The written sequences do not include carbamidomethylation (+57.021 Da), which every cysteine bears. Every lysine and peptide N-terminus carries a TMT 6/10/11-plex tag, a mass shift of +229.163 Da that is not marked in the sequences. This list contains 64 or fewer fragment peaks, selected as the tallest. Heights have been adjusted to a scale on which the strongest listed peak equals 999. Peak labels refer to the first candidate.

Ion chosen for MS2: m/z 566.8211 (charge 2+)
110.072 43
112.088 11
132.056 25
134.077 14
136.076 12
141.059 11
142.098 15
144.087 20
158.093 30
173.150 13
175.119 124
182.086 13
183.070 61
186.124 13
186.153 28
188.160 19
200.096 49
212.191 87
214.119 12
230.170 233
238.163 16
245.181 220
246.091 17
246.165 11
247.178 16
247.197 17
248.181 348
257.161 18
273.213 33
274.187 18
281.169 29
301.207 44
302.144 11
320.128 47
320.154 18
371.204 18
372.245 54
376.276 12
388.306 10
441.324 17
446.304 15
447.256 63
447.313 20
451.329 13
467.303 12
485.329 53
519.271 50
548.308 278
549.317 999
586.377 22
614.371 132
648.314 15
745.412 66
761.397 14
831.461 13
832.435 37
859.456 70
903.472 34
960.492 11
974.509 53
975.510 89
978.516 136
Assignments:
112.088 → imm R-17
158.093 → y1-17
175.119 → y1
230.170 → whole tag
257.161 → y2-17
273.213 → a1
274.187 → y2
301.207 → b1
371.204 → y3-17
372.245 → b2
485.329 → b3
519.271 → y4
586.377 → a4
614.371 → b4
648.314 → y5
745.412 → b5
761.397 → y6
831.461 → a6
832.435 → y7
859.456 → b6
Sequences that fit:
* AALEMNVR [99%]
Modifications: only the fixed ones | Elemental formula: C45[13C]4H86N13[15N]O14S | Calculated monoisotopic mass: 1131.6273 Da | Precursor error: +0.3 ppm | Intensity explained: 26% | Backbone bonds with an ion: 7 of 7 | Neutral mass: 1131.628 Da | Residues whose order the peaks leave open: none

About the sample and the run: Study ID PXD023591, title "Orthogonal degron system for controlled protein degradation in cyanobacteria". The sample originates from Synechococcus elongatus PCC 7942 = FACHB-805. Recorded for this sample: strain: PCC 7942; method: TMT labelling, nanoLC-MS/MS Q Exactive HF-X, HCD DDA; mixed conditions: uninduced, 2 h induced, 4 h induced degron system (3 replicates each). Proteins were subjected to digestion with trypsin.